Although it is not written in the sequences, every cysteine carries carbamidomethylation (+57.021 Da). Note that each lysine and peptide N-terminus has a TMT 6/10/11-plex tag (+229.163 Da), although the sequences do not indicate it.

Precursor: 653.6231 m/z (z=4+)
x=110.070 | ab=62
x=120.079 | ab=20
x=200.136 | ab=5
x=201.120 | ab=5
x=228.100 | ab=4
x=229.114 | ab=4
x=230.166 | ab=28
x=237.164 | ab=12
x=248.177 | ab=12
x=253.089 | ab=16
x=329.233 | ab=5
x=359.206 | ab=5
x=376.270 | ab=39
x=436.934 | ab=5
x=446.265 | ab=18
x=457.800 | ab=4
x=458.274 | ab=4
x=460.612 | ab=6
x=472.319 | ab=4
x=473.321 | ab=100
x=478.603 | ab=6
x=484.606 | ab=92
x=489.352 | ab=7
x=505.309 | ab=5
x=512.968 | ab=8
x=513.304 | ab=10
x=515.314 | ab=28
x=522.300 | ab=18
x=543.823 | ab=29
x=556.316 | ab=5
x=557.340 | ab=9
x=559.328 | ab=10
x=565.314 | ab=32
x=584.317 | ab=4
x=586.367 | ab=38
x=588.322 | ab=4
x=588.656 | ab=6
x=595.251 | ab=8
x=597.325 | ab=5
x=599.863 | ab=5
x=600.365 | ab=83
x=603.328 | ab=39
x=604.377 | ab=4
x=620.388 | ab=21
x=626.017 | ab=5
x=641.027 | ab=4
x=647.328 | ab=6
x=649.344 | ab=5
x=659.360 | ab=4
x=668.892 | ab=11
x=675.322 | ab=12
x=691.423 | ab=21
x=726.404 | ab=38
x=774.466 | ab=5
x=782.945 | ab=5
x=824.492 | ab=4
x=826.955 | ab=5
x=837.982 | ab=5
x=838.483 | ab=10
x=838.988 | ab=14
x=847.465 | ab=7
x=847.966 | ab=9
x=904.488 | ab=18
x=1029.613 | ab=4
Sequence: VIDKDGIHN(+0.98)LENIAFPK (99%)
Formula: C111[13C]12H198N25[15N]3O33; Theoretical neutral mass: 2610.4990 Da; Matched intensity: 80%; Bond coverage: 15 of 16; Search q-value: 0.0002; Protein: Proteasome subunit beta type-2 (Psmb2, Q9R1P3); Residues: 182-198; Species: Mus musculus; Order not shown by the fragments: I2-D3
Peak assignments: 110.070 is imm. H, 120.079 is imm. F, 201.120 is ID-CO internal, 229.114 is ID internal, 230.166 is cleaved tag, 237.164 is y2++, 253.089 is HN(+0.98) internal, 329.233 is b1+, 376.270 is y1+, 446.265 is b8+++, 457.800 is b4++, 473.321 is y2+, 484.606 is b9+++, 515.314 is b5++, 522.300 is b10+++, 543.823 is b6++, 557.340 is b3+, 565.314 is b11+++, 586.367 is IDK internal, 600.365 is b7++, 603.328 is b12+++, 620.388 is y3+, 641.027 is b13+++, 668.892 is b8++, 691.423 is y4+, 726.404 is b9++, 782.945 is b10++, 847.465 is b11++, 847.966 is b11++ M+1, 904.488 is b12++, 1029.613 is b5+

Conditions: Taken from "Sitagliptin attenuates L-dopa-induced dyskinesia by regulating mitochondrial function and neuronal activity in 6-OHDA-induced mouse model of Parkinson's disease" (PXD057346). Species: Mus musculus. Sample conditions: run type: fraction series; material: striatum; mixed conditions: vehicle + L-dopa and sitagliptin + L-dopa; fraction: fraction 09. Digestion protease: trypsin. Instrument: Orbitrap Exploris 240; fragmentation: HCD.